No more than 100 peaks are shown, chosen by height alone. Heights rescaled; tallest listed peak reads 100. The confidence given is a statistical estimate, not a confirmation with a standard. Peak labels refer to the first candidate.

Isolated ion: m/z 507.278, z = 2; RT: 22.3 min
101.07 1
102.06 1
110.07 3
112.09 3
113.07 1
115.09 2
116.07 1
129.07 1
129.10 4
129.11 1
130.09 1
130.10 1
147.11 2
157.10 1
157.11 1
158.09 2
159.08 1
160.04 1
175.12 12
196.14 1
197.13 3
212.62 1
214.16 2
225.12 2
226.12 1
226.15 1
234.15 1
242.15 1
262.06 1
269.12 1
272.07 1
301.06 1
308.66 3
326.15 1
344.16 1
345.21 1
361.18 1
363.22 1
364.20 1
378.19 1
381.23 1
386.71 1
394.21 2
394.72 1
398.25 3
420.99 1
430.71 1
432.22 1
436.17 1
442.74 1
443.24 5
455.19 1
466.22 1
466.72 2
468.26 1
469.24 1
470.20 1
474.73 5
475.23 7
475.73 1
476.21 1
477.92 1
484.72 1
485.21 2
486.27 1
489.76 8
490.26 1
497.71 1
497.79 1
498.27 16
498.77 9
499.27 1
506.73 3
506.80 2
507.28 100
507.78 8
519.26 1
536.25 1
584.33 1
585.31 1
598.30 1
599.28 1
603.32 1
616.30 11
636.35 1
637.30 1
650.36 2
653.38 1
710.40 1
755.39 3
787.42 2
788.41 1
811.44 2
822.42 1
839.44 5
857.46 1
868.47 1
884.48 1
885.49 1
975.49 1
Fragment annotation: 507.28 prec++, 498.27 prec-H2O++, 175.12 y1, 616.30 y6, 498.77 prec-NH3++, 507.78 prec++ M+1, 839.44 b8, 398.25 b3, 755.39 y7-NH3, 112.09 Imm-R-NH3, 308.66 y6++, 811.44 a8, 158.09 y1-NH3, 225.12 b2-NH3, 214.16 a2, 101.07 a1, 378.19 y7-NH3++, 129.07 int AG, 598.30 y6-H2O, 102.06 Imm-E, 381.23 b3-NH3, 386.71 y7++, 432.22 y4, 710.40 b7, 344.16 y3-NH3, 519.26 y5, 822.42 b8-NH3, 242.15 b2, 868.47 y8-NH3, 653.38 b6, 129.11 Imm-R, 361.18 y3, 636.35 b6-NH3, 159.08 int SA, 157.11 y1-H2O, 599.28 y6-NH3, 499.27 prec-NH3++ M+1
Proposed sequence: QLRPSAGER
Reliability: 0.99
Chemical formula: C41H72N16O14
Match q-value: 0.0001
Taxon: Mus musculus
Measured neutral mass: 1012.541 Da
Order not shown by the fragments: Q1-L2

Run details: The material is from Mus musculus. The enzyme used for digestion was trypsin.